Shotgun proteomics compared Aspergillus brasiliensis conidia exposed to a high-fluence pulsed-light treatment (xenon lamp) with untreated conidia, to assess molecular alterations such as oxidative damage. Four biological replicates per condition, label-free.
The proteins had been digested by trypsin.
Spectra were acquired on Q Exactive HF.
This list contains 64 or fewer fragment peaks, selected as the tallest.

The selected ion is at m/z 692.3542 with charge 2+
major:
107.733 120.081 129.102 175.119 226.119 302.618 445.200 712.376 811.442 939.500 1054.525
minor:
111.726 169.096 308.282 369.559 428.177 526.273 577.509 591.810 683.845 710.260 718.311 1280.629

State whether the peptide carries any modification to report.
None.

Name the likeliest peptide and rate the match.
SNKDQVSVFGFR [99%]

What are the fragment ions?
- 1054.525: y9
- 712.376: y6
- 939.500: y8
- 811.442: y7
- 175.119: y1
- 120.081: immonium F
- 445.200: b4
- 526.273: y4
- 428.177: b4-NH3
- 591.810: y10 2+
- 683.845: precursor-NH3 2+